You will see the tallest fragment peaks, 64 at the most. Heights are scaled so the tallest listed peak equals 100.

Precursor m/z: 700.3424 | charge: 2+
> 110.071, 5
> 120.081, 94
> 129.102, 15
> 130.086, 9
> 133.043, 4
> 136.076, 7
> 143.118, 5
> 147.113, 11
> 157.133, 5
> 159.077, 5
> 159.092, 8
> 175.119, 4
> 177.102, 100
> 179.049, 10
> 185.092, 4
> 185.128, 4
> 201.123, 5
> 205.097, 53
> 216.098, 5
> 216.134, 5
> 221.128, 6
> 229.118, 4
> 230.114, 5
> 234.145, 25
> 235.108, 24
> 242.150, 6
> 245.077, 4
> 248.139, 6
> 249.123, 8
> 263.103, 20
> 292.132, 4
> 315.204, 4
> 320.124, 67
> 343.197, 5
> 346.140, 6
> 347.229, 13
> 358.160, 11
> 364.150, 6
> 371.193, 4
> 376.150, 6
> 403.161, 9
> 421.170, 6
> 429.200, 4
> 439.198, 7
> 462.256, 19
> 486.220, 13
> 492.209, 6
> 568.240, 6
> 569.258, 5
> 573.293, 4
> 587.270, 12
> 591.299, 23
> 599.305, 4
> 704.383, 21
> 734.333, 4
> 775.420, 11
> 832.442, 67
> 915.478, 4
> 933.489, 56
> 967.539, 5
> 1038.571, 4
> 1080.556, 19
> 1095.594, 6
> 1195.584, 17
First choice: GFDFTGAIEDISK - 99%
Theoretical neutral mass: 1398.6667 Da; Error: +2.5 ppm; Matched intensity: 84%; Bond coverage: 11 of 12; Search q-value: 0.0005; Protein: Aspartate aminotransferase, mitochondrial (GOT2, P12344); Residues: 188-200; Measured neutral mass: 1398.670 Da; Specificity: one end was not made by the enzyme; Order taken from the database: G1-F2
Assignments:
120.081,imm. F
129.102,y1-18
130.086,y1-17
147.113,y1
157.133,AI-28 internal
159.077,TG internal
177.102,a2
185.128,AI internal
201.123,IS internal
205.097,b2
216.134,y2-18
221.128,FT-28 internal
229.118,DI internal
230.114,TGA internal
234.145,y2
235.108,FD-28 internal
242.150,GAI internal
245.077,ED internal
249.123,FT internal
263.103,FD internal
292.132,a3
320.124,b3
343.197,TGAI internal
346.140,DFT-18 internal
347.229,y3
358.160,IED internal
364.150,DFT internal
371.193,GAIE internal
421.170,DFTG internal
429.200,AIED internal
462.256,y4
568.240,b5
573.293,y5-18
591.299,y5
704.383,y6
775.420,y7
832.442,y8
915.478,y9-18
933.489,y9
1080.556,y10
1195.584,y11

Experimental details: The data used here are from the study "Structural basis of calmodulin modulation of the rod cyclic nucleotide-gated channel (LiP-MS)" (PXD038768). The sample under study is from Bos taurus. Rod outer segments in LiP buffer, calmodulin titration, 5 min proteinase K or water, boiled, deoxycholate, TCEP/iodoacetamide, trypsin/Lys-C, C18 cleanup; Easy-nLC 1200 C18 120 min gradient, Orbitrap Exploris 480, 41-window DIA; pooled DDA for library. Sample details: material: rod outer segment membranes. The peptides result from digestion with trypsin. Spectra from Orbitrap Exploris 480, fragmentation method HCD.